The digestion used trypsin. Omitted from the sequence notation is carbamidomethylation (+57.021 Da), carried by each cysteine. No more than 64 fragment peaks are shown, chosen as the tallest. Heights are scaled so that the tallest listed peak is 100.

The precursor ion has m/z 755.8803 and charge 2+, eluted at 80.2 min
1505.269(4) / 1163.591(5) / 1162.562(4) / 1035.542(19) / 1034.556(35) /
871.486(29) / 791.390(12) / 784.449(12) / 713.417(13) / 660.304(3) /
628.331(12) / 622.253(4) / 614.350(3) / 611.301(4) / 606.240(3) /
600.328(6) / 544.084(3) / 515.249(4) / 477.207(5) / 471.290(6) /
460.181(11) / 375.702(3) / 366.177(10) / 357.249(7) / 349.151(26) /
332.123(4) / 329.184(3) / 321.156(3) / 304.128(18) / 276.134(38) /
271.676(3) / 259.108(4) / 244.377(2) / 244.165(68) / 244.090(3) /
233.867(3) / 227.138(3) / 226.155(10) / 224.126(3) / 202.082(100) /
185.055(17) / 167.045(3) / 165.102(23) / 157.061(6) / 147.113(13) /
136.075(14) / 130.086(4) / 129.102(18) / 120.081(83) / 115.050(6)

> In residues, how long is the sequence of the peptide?
Residues: 13.

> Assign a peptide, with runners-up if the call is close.
SNFQYSALENIPK
Conf.: 0.99

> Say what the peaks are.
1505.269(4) [unassigned] / 1163.591(5) [unassigned] / 1162.562(4) [unassigned] / 1035.542(19) [unassigned] / 1034.556(35) [y9] /
871.486(29) [y8] / 791.390(12) [unassigned] / 784.449(12) [y7] / 713.417(13) [y6] / 660.304(3) [unassigned] /
628.331(12) [unassigned] / 622.253(4) [b5-H2O] / 614.350(3) [unassigned] / 611.301(4) [unassigned] / 606.240(3) [unassigned] /
600.328(6) [y5] / 544.084(3) [unassigned] / 515.249(4) [unassigned] / 477.207(5) [b4] / 471.290(6) [y4] /
460.181(11) [b4-NH3] / 375.702(3) [unassigned] / 366.177(10) [unassigned] / 357.249(7) [y3] / 349.151(26) [b3] /
332.123(4) [b3-NH3] / 329.184(3) [unassigned] / 321.156(3) [a3] / 304.128(18) [unassigned] / 276.134(38) [internal FQ] /
271.676(3) [unassigned] / 259.108(4) [unassigned] / 244.377(2) [unassigned] / 244.165(68) [y2] / 244.090(3) [internal EN] /
233.867(3) [unassigned] / 227.138(3) [y2-NH3] / 226.155(10) [y2-H2O] / 224.126(3) [unassigned] / 202.082(100) [b2] /
185.055(17) [b2-NH3] / 167.045(3) [unassigned] / 165.102(23) [unassigned] / 157.061(6) [unassigned] / 147.113(13) [y1] /
136.075(14) [immonium Y] / 130.086(4) [y1-NH3] / 129.102(18) [y1-H2O] / 120.081(83) [immonium F] / 115.050(6) [unassigned]

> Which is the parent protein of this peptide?
DNA processing protein DprA (AA973_01635, A0A1A9H7C1, Helicobacter pylori), residues 3 to 15 (not unique: other genes encoding it, 4).